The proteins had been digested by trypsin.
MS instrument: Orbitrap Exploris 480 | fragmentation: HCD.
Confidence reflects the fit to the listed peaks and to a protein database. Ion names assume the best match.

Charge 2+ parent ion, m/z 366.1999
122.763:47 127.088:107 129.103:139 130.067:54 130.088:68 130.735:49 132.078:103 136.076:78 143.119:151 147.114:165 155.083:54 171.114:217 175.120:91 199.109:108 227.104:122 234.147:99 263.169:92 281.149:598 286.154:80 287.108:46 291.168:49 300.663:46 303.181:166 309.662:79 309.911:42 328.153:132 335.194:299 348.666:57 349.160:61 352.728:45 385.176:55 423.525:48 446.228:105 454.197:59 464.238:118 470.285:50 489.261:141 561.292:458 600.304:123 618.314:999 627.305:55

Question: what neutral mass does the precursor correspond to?
The neutral mass is 730.385 Da, from (m/z − 1.00728) × 2.

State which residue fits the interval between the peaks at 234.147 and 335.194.
For a gap of 101.047, the match is threonine (T), with residue mass 101.048.

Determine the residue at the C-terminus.
Lysine, written K.

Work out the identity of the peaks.
y1 +K = 147.114; y2 +S = 234.147; y3 +T = 335.194; y4 +E = 464.238; y5 +P = 561.292; y5(2+) = 281.149; y6 +G = 618.314; y6(2+) = 309.662; b2 +LG = 171.114; y1-H2O = 129.103; y1-NH3 = 130.088; y4-H2O = 446.228; y6-H2O = 600.304; a2 = 143.119; internal GP-CO = 127.088; internal GP = 155.083; internal PE-CO = 199.109; internal PE = 227.104; internal PET = 328.153; internal GPET = 385.176

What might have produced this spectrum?
LGPETSK [near certain]